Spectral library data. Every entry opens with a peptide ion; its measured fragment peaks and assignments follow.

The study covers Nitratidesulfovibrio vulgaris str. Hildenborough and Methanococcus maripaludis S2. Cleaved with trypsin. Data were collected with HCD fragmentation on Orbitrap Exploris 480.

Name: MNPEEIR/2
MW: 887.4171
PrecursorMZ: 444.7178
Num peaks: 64
102.055 3 E immonium
104.053 17 M immonium
110.071 15
120.081 2
129.102 19
130.087 3
136.076 19
147.113 6
158.093 3 y1-NH3+
166.062 7
175.119 16 y1+
176.082 4
183.113 3
201.070 7
209.140 6
218.150 4
221.104 28
223.108 5
229.064 5 b2-NH3+
237.136 5
239.114 7
245.125 7
246.092 6 b2+
247.146 4
249.099 66
250.081 4
262.151 11
267.109 53
288.203 4 y2+
320.171 4
322.175 22 y5++
348.166 16
358.209 5
359.030 7
359.240 3
362.168 5
366.178 14
375.236 16
379.721 24
417.247 6 y3+
426.232 3
426.720 4
435.235 13
435.789 5
467.242 3
495.233 6
505.283 3
518.296 2
522.304 87
524.289 7
546.290 6 y4+
597.374 3
604.352 2
621.373 100
626.334 3
639.310 9
643.342 49 y5+
647.343 3
687.451 3
688.453 6
726.344 15
757.369 5
758.479 3
759.489 12
How sure: secure

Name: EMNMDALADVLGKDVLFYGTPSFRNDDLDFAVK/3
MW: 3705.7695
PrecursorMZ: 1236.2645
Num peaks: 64
120.081 21 F immonium
129.103 36 y1-H2O+
137.406 14
137.443 15
147.113 36 y1+
211.145 13
233.096 13 a2+
246.181 23 y2+
261.092 11 b2+
317.221 13 y3+
324.229 14
357.124 29 b3-H2O+
361.117 12 internal-NMD
375.134 43 b3+
464.288 57 y4+
603.187 18 b5-H2O+
621.204 14 b5+
674.236 17 b6-H2O+
675.214 25 b6-NH3+
692.240 27 b6+
692.401 23 y6+
762.387 23 y13++
788.304 14 b7-NH3+
805.333 15 b7+
841.417 19 y15++
876.369 13 b8+
922.949 14 y16++
950.471 15
991.390 11 b9+
996.489 12 y17++
1029.543 16
1058.578 15
1091.545 14
1102.570 13 y19++
1111.899 11
1149.575 11 y31+++
1149.904 26 y31+++ isotope
1160.076 15 y20++
1160.571 26 y20++ isotope
1187.585 11
1218.583 11
1224.641 20
1227.647 13
1230.255 39 p-H2O+++
1230.599 100 p-NH3+++
1252.631 62 y22++
1275.600 19
1276.118 18
1309.201 32
1309.675 53
1325.154 15
1358.704 25 y24++
1382.188 15
1407.704 11 y25-NH3++
1416.223 35 y25++
1451.741 65 y26++
1508.262 32 y27++
1523.751 13 y13+
1543.799 16 y28++
1601.295 13 y29++
1601.826 31
1613.765 11 b29-NH3++
1622.244 22 b29++
1622.770 20
How sure: secure